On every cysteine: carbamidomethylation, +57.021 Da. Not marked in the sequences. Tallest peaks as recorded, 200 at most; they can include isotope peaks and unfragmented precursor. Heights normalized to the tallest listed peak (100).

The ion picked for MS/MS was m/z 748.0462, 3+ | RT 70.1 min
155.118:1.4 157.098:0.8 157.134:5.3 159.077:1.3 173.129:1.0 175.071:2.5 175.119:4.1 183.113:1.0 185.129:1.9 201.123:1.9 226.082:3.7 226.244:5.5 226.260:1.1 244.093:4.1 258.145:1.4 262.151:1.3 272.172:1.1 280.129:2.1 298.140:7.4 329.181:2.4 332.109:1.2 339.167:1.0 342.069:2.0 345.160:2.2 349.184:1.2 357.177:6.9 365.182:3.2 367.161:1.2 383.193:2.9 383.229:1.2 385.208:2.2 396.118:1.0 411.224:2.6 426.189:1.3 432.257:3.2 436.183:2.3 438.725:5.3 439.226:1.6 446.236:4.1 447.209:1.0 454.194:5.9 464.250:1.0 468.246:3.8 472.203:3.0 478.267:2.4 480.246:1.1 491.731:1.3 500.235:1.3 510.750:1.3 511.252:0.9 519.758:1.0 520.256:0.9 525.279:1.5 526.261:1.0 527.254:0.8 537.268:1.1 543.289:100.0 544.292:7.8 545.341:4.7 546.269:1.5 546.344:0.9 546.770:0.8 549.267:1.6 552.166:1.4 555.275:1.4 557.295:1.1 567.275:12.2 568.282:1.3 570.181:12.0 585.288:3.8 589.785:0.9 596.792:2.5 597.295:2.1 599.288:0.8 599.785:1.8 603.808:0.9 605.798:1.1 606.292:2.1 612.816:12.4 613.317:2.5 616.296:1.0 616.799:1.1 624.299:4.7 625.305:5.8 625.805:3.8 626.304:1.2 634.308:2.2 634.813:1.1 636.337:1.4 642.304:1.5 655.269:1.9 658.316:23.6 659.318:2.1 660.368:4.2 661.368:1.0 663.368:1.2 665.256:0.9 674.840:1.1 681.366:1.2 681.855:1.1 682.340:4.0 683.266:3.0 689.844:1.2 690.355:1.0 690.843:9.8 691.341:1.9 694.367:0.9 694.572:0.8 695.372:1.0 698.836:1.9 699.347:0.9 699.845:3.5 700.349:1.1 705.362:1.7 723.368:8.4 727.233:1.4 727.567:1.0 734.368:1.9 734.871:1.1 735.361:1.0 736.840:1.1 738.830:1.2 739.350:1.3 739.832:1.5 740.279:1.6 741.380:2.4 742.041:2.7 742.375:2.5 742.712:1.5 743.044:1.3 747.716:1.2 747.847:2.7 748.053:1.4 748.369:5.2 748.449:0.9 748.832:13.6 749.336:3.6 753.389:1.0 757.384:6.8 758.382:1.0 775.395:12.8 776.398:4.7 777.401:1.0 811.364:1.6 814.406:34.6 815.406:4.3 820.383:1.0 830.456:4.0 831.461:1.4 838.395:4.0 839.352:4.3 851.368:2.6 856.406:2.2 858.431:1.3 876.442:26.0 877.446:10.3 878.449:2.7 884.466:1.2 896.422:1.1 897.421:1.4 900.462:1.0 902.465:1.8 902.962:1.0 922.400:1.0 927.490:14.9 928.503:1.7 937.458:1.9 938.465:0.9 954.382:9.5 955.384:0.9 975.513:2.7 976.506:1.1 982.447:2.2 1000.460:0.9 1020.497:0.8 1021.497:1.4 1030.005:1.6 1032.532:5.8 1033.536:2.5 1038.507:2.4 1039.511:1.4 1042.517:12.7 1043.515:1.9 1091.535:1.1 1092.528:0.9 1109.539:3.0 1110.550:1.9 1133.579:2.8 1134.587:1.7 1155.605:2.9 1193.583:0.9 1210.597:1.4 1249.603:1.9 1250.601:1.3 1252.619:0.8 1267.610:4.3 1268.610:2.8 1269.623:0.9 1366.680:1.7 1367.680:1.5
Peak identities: 175.119 = y1; 432.257 = y4; 545.341 = y5; 660.368 = y6; 775.395 = y7; 876.442 = y8; 438.725 = y8 2+; 975.513 = y9; 1032.532 = y10; 1133.579 = y11; 185.129 = b2; 345.160 = b3; 694.367 = b6; 937.458 = b8; 1038.507 = b9; 519.758 = b9 2+; 1109.539 = b10; 555.275 = b10 2+; 1210.597 = b11; 605.798 = b11 2+; 1267.610 = b12; 634.308 = b12 2+; 1366.680 = b13; 734.368 = b14 2+; 757.384 = y7-H2O; 858.431 = y8-H2O; 1020.497 = b9-H2O; 510.750 = b9-H2O 2+; 1091.535 = b10-H2O; 546.269 = b10-H2O 2+; 596.792 = b11-H2O 2+; 1249.603 = b12-H2O; 625.305 = b12-H2O 2+; 674.840 = b13-H2O 2+; 897.421 = b17-NH3 2+; 157.134 = a2; 742.041 = prec-H2O 3+; 258.145 = internal TGV; 329.181 = internal ATGV; 332.109 = internal TN(+0.98)D; 439.226 = y8 2+ isotope; 511.252 = b9-H2O 2+ isotope; 520.256 = b9 2+ isotope; 546.344 = y5 isotope; 546.770 = b10-H2O 2+ isotope; 597.295 = b11-H2O 2+ isotope; 625.805 = b12-H2O 2+ isotope; 626.304 = b12-H2O 2+ 2nd isotope; 634.813 = b12 2+ isotope; 661.368 = y6 isotope; 734.871 = b14 2+ isotope; 742.375 = prec-H2O 3+ isotope; 742.712 = prec-H2O 3+ 2nd isotope; 743.044 = prec-H2O 3+ 3rd isotope; 758.382 = y7-H2O isotope; 776.398 = y7 isotope; 777.401 = y7 2nd isotope; 877.446 = y8 isotope; 878.449 = y8 2nd isotope; 938.465 = b8 isotope; 1033.536 = y10 isotope; 1039.511 = b9 isotope; 1110.550 = b10 isotope; 1134.587 = y11 isotope; 1250.601 = b12-H2O isotope; 1268.610 = b12 isotope; 1269.623 = b12 2nd isotope; 1367.680 = b13 isotope
Match: AICIVHNETATGVTN(+0.98)DISAVR, very strong
Modified residues: deamidation on N15 | Error: +4.8 ppm | Share of listed intensity explained: 28% | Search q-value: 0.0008 | Residues the ladder does not order: A1-I2, I4-H6, N7-E8, S18-V20

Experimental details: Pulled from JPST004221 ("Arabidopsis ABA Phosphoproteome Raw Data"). The origin of the sample is Arabidopsis thaliana. Sample details: strain: Col-0; genotype: wild type; material: shoot; treatment: abscisic acid (ABA); dose: 50 µM; time: 90 min; extract: phosphopeptide enrichment (HAMMOC). The sample was digested using trypsin. How were the spectra acquired? On Q Exactive, using HCD.